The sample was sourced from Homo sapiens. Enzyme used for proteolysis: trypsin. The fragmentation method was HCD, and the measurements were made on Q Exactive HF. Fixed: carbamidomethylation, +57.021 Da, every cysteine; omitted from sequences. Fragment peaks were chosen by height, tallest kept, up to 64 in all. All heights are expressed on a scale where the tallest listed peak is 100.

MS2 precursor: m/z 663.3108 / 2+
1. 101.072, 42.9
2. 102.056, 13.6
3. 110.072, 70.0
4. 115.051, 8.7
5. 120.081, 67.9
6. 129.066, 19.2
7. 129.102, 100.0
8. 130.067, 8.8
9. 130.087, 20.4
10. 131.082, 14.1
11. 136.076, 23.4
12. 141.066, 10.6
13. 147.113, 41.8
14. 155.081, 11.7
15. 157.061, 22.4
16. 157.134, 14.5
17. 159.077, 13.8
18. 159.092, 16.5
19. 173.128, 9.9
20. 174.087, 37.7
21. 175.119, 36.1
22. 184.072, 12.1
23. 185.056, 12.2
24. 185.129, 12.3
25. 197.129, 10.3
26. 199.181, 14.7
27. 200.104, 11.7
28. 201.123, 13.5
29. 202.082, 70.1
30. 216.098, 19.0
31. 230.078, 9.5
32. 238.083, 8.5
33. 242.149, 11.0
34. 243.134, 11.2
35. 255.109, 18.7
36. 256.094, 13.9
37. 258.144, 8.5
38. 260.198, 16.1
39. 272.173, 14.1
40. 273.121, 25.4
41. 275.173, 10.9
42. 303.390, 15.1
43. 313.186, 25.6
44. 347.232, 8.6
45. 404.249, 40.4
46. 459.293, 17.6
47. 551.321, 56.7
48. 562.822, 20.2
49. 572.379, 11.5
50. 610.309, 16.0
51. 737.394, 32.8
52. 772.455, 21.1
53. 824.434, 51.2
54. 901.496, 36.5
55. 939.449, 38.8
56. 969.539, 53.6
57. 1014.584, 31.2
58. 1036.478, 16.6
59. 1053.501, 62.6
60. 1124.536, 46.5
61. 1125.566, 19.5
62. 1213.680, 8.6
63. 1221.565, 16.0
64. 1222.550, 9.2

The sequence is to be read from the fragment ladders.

Precursor m/z 663.3108, charge 2+, neutral mass 1324.607 Da.

y series (read from the C-terminus; start 19.018, water plus a proton):
y1 147.113: +128.095 = K
y2 260.198: +113.085 = L/I
y3 347.232: +87.034 = S
y4 404.249: +57.017 = G
y5 551.321: +147.072 = F
y6 737.394: +186.073 = W
y7 824.434: +87.040 = S
y8 939.449: +115.015 = D
y9 1053.501: +114.052 = N
y10 1124.536: +71.035 = A
Going from the last y ion to the whole peptide (MH+): 201.08 = a mass that would fit N + S

b ladder as read from the N-terminus, with a proton (1.007) as the base:
b2 202.082: +201.075 = a mass that would fit N + S
b3 273.121: +71.039 = A

Combined: [201.075 Da]ANDSWFGSLK. These steps give only the mass of each gap. Any L could be I.

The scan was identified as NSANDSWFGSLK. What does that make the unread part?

201.075 = NS (calculated 201.075)
The peptide's calculated mass is 1324.605 Da.

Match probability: 0.99
Peak identities:
120.081 Imm-F
129.102 y1-H2O
130.087 y1-NH3
131.082 int(SA-CO)
141.066 int(SA-H2O)
147.113 y1
159.077 int(SA)
159.092 Imm-W
173.128 int(SL-CO)
174.087 a2
184.072 b2-H2O
185.056 b2-NH3
201.123 int(SL)
202.082 b2
230.078 int(ND)
255.109 b3-H2O
256.094 b3-NH3
258.144 int(GSL)
260.198 y2
273.121 b3
347.232 y3
404.249 y4
551.321 y5
737.394 y6
824.434 y7
939.449 y8
1036.478 y9-NH3
1053.501 y9
1124.536 y10